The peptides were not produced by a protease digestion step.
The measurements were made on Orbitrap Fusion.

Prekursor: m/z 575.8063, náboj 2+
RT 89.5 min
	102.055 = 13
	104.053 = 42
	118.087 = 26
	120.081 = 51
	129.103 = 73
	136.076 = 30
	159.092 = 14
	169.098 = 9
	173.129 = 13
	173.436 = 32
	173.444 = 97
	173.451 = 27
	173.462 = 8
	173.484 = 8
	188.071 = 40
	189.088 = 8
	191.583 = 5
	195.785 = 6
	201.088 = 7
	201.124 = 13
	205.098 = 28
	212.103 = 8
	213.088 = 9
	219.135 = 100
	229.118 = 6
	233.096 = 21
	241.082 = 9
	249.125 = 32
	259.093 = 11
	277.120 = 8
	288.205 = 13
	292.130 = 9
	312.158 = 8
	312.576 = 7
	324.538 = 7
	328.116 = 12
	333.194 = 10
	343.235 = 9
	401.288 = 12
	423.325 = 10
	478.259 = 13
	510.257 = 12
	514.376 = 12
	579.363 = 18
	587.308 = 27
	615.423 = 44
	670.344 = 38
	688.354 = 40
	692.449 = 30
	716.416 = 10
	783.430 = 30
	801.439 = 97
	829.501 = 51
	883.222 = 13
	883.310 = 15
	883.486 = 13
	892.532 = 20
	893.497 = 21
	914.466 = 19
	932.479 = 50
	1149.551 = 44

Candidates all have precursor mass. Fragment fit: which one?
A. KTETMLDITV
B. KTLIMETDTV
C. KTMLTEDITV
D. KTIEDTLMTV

D. Count the b and y ions that match: 3 for A, 4 for B, 3 for C and 7 for D.

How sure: very strong, 99%
Matched peaks:
mz,ion
102.055,imm E
104.053,imm M
118.087,y1
201.124,y2-H2O
219.135,y2
343.235,b3
587.308,b5
670.344,b6-H2O
688.354,b6
783.430,b7-H2O
801.439,b7
914.466,b8-H2O
932.479,b8